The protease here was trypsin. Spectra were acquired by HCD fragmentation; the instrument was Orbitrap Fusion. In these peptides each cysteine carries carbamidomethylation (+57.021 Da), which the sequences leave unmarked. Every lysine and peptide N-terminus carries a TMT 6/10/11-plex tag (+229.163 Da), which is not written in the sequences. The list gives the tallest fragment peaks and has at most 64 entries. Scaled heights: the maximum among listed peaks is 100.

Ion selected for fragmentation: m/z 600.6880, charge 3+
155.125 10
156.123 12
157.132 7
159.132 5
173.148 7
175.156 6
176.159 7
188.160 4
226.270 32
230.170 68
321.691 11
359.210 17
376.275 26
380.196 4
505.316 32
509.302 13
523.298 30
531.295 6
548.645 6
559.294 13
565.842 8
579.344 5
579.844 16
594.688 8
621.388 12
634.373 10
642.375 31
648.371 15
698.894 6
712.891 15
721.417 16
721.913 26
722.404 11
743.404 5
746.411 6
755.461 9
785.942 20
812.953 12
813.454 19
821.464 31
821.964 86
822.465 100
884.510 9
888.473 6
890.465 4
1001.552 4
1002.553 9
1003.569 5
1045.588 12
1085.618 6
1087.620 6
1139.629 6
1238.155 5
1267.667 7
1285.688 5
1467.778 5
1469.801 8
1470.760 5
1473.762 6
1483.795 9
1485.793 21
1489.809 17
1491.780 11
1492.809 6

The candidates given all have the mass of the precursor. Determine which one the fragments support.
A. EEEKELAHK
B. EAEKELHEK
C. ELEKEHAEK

Option B. Compare the matched b and y ions: 4 for A, 15 for B and 7 for C.

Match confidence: 99%
Peak annotations: 230.170 is intact tag, 321.691 is y3++, 359.210 is b1+, 376.275 is y1+, 505.316 is y2+, 523.298 is b5++, 531.295 is a3+, 559.294 is b3+, 579.844 is b6++, 594.688 is precursor-H2O+++, 621.388 is y6++, 642.375 is y3+, 648.371 is b7++, 712.891 is b8++, 721.417 is y8++, 721.913 is y8++ M+1, 755.461 is y4+, 884.510 is y5+, 1045.588 is b5+